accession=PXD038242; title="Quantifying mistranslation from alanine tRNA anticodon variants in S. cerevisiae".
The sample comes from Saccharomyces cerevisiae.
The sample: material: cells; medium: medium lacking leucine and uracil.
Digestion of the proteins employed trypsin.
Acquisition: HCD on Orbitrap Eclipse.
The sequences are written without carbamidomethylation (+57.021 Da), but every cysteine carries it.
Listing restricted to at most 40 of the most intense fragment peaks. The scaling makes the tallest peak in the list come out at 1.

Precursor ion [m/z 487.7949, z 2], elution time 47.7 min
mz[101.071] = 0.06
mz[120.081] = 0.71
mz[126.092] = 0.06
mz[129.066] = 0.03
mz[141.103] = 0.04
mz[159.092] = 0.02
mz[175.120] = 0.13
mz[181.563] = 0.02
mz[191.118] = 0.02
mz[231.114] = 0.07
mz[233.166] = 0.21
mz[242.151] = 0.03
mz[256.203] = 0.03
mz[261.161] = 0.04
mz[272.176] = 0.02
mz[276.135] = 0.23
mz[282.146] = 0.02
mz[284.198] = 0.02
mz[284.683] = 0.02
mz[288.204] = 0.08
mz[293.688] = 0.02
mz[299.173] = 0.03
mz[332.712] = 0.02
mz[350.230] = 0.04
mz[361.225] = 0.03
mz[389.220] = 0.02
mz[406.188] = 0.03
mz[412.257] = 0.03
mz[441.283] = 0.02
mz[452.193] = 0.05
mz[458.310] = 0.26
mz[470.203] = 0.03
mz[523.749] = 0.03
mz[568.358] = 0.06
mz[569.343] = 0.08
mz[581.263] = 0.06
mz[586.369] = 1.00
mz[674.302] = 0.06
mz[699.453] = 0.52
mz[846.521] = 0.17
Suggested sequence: GAFIQK(+42.01)LR [confident, 99%]
Error: +4.5 ppm; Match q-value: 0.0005; Protein match: Protein SCP160 (SCP160, P06105); Location: 1028-1035; Species: Saccharomyces cerevisiae; Neutral mass: 973.575 Da
Fragment ions: [(101.071, "a(2)"), (120.081, "Imm-F"), (126.092, "Imm-K(ac)-NH3"), (129.066, "b(2)"), (175.120, "y(1)"), (233.166, "int. FI-CO"), (242.151, "int. IQ"), (256.203, "int. K(+42.01)L-CO"), (261.161, "int. FI"), (276.135, "b(3)"), (284.198, "int. K(+42.01)L"), (288.204, "y(2)"), (293.688, "y(4)++"), (299.173, "int. QK(+42.01)"), (350.230, "y(5)++"), (361.225, "a(4)"), (389.220, "b(4)"), (412.257, "int. IQK(+42.01)"), (441.283, "y(3)-NH3"), (458.310, "y(3)"), (568.358, "y(4)-H2O"), (569.343, "y(4)-NH3"), (586.369, "y(4)"), (699.453, "y(5)"), (846.521, "y(6)")]